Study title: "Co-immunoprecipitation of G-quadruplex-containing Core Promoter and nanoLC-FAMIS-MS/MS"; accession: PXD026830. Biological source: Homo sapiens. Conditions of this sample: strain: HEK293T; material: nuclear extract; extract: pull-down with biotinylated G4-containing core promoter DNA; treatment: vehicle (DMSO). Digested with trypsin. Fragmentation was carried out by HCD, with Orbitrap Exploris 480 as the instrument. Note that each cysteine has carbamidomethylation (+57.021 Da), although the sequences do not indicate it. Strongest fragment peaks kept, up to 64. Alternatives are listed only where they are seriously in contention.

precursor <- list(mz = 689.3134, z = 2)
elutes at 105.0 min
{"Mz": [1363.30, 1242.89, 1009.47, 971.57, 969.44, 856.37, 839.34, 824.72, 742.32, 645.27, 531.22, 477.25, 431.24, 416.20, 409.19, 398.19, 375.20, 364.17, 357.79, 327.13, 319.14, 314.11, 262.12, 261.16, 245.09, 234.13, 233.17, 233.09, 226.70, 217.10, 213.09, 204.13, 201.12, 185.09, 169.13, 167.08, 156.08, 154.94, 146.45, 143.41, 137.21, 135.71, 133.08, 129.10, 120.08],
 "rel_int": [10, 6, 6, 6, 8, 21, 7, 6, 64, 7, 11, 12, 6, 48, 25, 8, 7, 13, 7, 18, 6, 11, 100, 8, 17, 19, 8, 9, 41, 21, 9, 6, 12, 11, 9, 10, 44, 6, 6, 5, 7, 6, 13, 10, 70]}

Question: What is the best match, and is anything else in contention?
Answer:
1. FNFLNPNDPYH (very strong, 99%)

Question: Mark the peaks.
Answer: 120.08 [imm. F]; 156.08 [y1]; 185.09 [internal DP-CO]; 213.09 [internal DP]; 233.17 [internal FL-CO]; 234.13 [a2]; 245.09 [b2-NH3]; 261.16 [internal FL]; 262.12 [b2]; 319.14 [y2]; 327.13 [internal PND]; 375.20 [internal NFL]; 398.19 [y3-H2O]; 409.19 [b3]; 416.20 [y3]; 531.22 [y4]; 742.32 [y6]; 839.34 [y7-NH3]; 856.37 [y7]; 969.44 [y8]

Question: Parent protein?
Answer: Splicing factor 3A subunit 1 (SF3A1, Q15459), residues 81 to 91.

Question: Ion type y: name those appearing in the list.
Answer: y1, y2, y3, y4, y6, y7 and y8.

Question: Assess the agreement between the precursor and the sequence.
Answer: m/z (calc) = 689.3148; error = -2.0 ppm.